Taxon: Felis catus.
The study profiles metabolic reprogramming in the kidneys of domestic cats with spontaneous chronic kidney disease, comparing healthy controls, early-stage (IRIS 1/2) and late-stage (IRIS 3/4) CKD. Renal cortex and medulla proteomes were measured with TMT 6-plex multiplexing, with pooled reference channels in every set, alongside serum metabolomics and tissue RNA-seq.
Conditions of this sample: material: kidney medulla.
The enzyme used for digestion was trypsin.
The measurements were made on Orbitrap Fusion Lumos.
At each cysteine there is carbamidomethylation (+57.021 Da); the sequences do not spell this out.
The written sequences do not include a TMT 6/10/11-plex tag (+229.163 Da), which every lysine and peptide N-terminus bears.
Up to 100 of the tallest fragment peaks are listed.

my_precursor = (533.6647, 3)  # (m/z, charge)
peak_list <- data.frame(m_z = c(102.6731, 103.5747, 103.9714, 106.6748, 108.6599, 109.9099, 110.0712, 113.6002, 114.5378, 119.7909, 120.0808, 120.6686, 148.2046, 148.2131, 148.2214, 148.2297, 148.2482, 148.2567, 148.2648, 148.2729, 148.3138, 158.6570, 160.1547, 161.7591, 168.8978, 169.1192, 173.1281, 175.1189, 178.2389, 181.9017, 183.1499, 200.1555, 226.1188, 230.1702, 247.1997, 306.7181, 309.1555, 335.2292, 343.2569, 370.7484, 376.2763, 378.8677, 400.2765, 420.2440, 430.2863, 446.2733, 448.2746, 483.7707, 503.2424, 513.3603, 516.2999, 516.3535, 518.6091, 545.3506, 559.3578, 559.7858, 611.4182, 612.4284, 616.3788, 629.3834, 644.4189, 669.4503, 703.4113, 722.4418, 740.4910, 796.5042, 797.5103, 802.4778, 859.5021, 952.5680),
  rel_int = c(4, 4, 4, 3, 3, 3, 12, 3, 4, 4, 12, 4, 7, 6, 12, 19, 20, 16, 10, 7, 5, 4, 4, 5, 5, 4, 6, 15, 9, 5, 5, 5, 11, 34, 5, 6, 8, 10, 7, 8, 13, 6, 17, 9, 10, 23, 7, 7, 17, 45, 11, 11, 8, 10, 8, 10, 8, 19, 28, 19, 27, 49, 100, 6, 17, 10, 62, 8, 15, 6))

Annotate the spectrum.
175.12 = y1, 446.27 = y4, 559.36 = y5, 616.38 = y6, 703.41 = y7, 802.48 = y8, 859.50 = y9, 400.28 = b2, 513.36 = b3, 612.43 = b4, 669.45 = b5, 740.49 = b6, 797.51 = b7, 230.17 = cleaved tag

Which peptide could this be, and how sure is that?
VAIVGAGVSGLASIR
Estimated confidence: 99%
Alternatives: none

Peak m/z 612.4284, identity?
The m/z 612.4284 peak is b4, meaning the first 4 residues (VAIV), charge 1+.